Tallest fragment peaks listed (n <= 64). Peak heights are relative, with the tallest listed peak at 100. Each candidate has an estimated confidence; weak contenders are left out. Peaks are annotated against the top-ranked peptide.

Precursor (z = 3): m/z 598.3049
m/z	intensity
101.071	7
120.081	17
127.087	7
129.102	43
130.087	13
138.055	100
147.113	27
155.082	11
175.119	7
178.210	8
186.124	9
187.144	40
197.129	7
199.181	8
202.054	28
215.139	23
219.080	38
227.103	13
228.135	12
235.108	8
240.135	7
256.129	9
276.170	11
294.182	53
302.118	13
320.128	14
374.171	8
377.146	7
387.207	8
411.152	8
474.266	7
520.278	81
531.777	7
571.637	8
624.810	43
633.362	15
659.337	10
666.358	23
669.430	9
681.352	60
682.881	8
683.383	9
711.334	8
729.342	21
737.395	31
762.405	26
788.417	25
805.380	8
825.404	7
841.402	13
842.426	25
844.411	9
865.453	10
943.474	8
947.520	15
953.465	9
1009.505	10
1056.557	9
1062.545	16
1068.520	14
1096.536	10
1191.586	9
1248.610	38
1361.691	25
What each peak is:
ion	m/z
immonium F	120.081
y1-H2O	129.102
y1-NH3	130.087
y1	147.113
y2-H2O	276.170
y2	294.182
y10++	624.810
y5-NH3	666.358
y11++	681.352
y5	683.383
b7-H3PO4	842.426
y10	1248.610
y11	1361.691
Suggested sequence: [Acetyl]-EFILS[Phospho]IN[Deamidated]GLFKNFK - highly likely; alternatively [Acetyl]-EFILS[Phospho]INGLFKN[Deamidated]FK - less likely
The peaks do not settle the modification site.
Mods: acetylation on the N-terminus, phosphorylation on S5 and deamidation on N7
Elemental formula: C83H126N17O25P
Monoisotopic mass: 1791.8848 Da
Share of listed intensity explained: 32%
Backbone bonds with an ion: 5 of 13

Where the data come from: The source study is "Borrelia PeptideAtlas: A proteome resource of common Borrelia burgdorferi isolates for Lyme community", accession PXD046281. The sample material stems from Borreliella burgdorferi. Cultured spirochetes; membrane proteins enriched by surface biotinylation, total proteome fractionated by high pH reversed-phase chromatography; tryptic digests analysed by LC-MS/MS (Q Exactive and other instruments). Recorded for this sample: run type: fraction series; strain: B31-5A4; extract: total proteome, high pH reversed-phase fractionation; fraction: fraction 12.